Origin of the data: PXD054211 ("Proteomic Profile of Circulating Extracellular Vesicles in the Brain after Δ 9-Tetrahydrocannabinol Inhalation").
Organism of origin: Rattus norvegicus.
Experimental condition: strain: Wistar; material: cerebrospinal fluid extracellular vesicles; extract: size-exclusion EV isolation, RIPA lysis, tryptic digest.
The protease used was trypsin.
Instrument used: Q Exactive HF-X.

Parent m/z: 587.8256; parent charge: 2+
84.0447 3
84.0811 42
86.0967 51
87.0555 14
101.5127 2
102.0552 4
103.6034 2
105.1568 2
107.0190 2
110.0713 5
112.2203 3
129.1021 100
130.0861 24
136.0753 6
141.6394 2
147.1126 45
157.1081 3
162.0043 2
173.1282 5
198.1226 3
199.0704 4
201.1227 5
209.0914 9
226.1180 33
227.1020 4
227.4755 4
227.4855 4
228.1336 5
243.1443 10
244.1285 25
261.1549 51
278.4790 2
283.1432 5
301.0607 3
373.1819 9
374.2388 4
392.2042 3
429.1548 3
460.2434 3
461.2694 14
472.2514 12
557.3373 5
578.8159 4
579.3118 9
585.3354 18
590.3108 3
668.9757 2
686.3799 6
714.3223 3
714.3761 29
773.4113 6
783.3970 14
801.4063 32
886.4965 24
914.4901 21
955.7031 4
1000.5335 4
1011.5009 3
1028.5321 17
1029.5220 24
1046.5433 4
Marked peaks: 147.1126: y1 +K | 261.1549: y2 +N | 374.2388: y3 +L | 461.2694: y4 +S | 590.3108: y5 +E | 373.1819: b3 +RSE | 472.2514: b4 +V | 585.3354: b5 +L | 714.3761: b6 +E | 801.4063: b7 +S | 914.4901: b8 +L | 1028.5321: b9 +N | 129.1021: y1-H2O | 130.0861: y1-NH3 | 243.1443: y2-H2O | 244.1285: y2-NH3 | 1000.5335: y9-H2O | 783.3970: b7-H2O | 392.2042: b7-H2O 2+ | 1011.5009: b9-NH3 | 557.3373: a5 | 686.3799: a6 | 773.4113: a7 | 886.4965: a8 | 578.8159: precursor-H2O 2+ | 579.3118: precursor-NH3 2+ | 173.1282: int. SL-CO | 201.1227: int. SL | 228.1336: int. LN | 84.0447: Imm-E-H2O | 84.0811: Imm-K-NH3 | 86.0967: Imm-L/I | 87.0555: Imm-N | 102.0552: Imm-E
Suggested sequence: RSEVLESLNK, very high, 99%
PTMs: none | Monoisotopic mass: 1173.6354 Da | Explained intensity: 81% | Order not fixed by the main ion series: R1-E3